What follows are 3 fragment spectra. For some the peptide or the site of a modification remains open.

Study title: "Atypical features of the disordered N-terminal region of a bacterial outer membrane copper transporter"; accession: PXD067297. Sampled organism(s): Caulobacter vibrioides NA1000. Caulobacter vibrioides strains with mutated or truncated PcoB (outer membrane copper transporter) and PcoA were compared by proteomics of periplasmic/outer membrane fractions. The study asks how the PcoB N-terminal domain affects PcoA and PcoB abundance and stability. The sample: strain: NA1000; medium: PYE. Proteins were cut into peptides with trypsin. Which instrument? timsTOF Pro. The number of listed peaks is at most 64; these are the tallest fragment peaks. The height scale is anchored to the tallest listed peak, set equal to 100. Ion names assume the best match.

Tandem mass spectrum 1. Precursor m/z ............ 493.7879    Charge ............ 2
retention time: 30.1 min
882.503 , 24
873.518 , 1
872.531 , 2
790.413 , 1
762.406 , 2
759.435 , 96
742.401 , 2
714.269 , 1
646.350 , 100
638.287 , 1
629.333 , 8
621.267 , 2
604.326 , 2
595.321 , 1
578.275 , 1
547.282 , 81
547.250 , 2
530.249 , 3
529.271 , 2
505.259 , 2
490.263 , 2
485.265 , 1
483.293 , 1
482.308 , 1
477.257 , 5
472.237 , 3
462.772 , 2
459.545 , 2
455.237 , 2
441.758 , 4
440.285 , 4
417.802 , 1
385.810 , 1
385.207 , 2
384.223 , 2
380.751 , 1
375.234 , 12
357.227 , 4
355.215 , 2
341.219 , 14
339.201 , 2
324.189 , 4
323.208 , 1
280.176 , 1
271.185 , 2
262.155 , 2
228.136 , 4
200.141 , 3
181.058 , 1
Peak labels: y2 +SR at 262.155, y3 +I at 375.234, y4 +D at 490.263, y5 +G at 547.282, y6 +V at 646.350, y7 +L at 759.435, y8 +L at 872.531, b2 +NL at 228.136, b3 +L at 341.219, b4 +V at 440.285, y3-H2O at 357.227, y5-H2O at 529.271, y5-NH3 at 530.249, y6-NH3 at 629.333, y7-NH3 at 742.401, b3-H2O at 323.208, b3-NH3 at 324.189, a2 at 200.141, p-NH3^2+ at 485.265, internal LVGD at 385.207
Interpretation: NLLVGDISR
Chance of being right: 0.99
Chemical formula: C42H75N13O14
Monoisotopic mass: 985.5556 Da
Matched intensity: 83%
Observed mass: 985.561 Da
Stretches of unproven order: S8-R9

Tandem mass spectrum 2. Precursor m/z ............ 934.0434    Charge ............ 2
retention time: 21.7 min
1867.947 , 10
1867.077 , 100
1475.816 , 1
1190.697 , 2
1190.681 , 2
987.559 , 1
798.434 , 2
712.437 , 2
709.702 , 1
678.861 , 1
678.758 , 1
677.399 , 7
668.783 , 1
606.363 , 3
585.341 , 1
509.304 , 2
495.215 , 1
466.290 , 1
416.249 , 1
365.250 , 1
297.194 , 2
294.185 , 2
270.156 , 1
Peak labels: y4 at 416.249, y7 +PAK at 712.437, y13 at 1190.681, b3 +PPV at 294.185, b7 at 606.363, b8 +A at 677.399, b12 at 987.559, p at 1867.077
Interpretation: PPVVAAAAPAAAPAPAKPATK
Chance of being right: 0.90
Chemical formula: C86H143N23O23
Monoisotopic mass: 1866.0727 Da
Matched intensity: 81%
Observed mass: 1866.072 Da
Stretches of unproven order: P1-V3, V4-A7, P9-A12, P13-A14, P15-K17, P18-K21

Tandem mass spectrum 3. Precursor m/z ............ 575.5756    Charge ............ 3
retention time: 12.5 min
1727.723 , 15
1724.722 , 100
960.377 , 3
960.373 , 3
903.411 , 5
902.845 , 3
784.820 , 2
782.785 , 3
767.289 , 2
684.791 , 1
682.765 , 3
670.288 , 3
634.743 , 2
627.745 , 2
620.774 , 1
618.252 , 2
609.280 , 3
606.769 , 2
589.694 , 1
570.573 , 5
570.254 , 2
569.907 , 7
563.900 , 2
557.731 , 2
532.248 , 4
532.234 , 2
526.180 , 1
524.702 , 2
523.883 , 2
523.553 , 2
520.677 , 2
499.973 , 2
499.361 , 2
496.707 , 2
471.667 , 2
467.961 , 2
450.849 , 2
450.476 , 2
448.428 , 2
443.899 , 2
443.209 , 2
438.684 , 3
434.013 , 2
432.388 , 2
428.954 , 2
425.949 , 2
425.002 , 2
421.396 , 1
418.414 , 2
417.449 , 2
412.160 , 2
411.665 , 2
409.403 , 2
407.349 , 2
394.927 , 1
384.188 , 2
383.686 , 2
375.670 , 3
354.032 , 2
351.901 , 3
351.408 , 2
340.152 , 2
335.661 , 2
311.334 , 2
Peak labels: y6 at 532.248, y8^2+ +PH at 383.686, y9 +H at 903.411, y15^2+ at 784.820, y15^3+ at 523.553, b14^2+ at 682.765, y9-H2O^2+ at 443.209, y12-NH3^2+ at 618.252, b9-NH3^2+ at 471.667, b16-NH3^2+ at 767.289, p-NH3^3+ at 569.907, p at 1724.722, y15^3+ isotope at 523.883
Interpretation: GVAMNPVDHPHGGGEGR plus a calcium ion in place of two protons (+37.947 Da), site not determined
Chance of being right: 0.40
Observed mass: 1723.705 Da